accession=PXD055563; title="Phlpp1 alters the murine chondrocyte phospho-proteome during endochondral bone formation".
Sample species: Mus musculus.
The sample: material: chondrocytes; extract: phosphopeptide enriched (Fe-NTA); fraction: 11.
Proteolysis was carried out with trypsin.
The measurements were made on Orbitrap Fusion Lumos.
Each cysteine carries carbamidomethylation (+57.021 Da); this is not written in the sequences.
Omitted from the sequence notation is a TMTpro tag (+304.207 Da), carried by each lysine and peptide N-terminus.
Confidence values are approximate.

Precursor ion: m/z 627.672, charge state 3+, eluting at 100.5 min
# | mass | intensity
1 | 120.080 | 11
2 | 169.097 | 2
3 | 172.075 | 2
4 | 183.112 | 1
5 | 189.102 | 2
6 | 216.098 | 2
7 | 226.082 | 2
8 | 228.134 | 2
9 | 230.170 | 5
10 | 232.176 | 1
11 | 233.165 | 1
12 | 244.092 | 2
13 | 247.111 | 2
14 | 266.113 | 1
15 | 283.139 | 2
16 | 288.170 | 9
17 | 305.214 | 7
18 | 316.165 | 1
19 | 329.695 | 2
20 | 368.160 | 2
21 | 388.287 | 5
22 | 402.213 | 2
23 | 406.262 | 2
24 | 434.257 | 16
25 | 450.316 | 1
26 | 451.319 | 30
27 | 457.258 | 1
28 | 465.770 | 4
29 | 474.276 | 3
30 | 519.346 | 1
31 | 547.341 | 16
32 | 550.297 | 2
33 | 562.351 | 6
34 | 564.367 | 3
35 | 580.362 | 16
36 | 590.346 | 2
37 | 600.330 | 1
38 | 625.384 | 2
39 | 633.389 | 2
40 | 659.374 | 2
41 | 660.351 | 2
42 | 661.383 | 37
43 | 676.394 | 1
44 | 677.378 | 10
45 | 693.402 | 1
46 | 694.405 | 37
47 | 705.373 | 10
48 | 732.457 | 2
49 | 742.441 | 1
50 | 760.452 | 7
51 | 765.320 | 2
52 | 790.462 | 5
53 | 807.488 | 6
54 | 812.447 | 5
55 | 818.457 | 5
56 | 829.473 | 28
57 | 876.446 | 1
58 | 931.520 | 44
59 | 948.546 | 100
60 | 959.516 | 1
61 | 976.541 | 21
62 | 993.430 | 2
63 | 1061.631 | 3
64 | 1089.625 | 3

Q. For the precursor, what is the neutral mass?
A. First m/z − 1.00728, then × 3: 1879.994 Da.

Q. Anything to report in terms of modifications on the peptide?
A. Yes (phosphorylation on S5).

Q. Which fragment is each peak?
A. y1 = 451.319 | y2 = 580.362 | y3 = 694.405 | y4 = 807.488 | b1 = 434.257 | b2 = 547.341 | b3 = 661.383 | b4 = 760.452 | y2-H2O = 562.351 | y3-H2O = 676.394 | y3-NH3 = 677.378 | y4-NH3 = 790.462 | b4-H2O = 742.441 | b5-H3PO4 = 829.473 | b6-H3PO4 = 976.541 | b7-H3PO4 = 1089.625 | a1 = 406.262 | a2 = 519.346 | a3 = 633.389 | a4 = 732.457 | internal-NE-CO = 216.098 | internal-NE-H2O = 226.082 | internal-LN = 228.134 | internal-NE = 244.092 | Imm-F = 120.080 | whole tag = 305.214

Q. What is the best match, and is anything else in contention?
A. ELNVS[Phospho]FINEK 0.99

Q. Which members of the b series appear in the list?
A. b1, b2, b3 and b4.

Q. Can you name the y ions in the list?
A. y1, y2, y3 and y4.

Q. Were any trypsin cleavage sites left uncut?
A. Missed sites: 0.

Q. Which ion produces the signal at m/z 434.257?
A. m/z 434.257, ion b1, the first residue (E), charge 1+.